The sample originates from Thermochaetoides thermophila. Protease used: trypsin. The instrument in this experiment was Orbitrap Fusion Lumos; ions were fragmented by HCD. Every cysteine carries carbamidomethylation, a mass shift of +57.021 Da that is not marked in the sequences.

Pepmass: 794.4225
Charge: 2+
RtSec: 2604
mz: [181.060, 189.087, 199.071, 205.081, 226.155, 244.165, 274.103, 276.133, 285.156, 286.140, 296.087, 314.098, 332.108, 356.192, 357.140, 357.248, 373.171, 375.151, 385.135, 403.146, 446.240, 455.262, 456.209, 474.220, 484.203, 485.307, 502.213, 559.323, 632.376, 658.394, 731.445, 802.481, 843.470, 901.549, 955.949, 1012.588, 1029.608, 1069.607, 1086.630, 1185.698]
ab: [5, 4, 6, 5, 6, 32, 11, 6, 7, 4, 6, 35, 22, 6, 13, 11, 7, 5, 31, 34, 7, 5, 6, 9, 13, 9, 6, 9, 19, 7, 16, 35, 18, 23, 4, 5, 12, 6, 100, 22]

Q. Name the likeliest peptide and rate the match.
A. ESDAVGQVAVFQLPK
Posterior probability: 0.99

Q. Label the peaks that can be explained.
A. a2 (189.087) | b2-H2O (199.071) | y2-H2O (226.155) | y2 (244.165) | internal SDA (274.103) | internal FQ (276.133) | internal VGQ (285.156) | internal DAV (286.140) | b3-H2O (314.098) | b3 (332.108) | internal AVGQ (356.192) | y3 (357.248) | internal SDAV (373.171) | a4 (375.151) | b4-H2O (385.135) | b4 (403.146) | internal AVFQ (446.240) | a5 (474.220) | b5-H2O (484.203) | y4 (485.307) | b5 (502.213) | y5 (632.376) | y6 (731.445) | y7 (802.481) | y8 (901.549) | y9-NH3 (1012.588) | y9 (1029.608) | y10-NH3 (1069.607) | y10 (1086.630) | y11 (1185.698)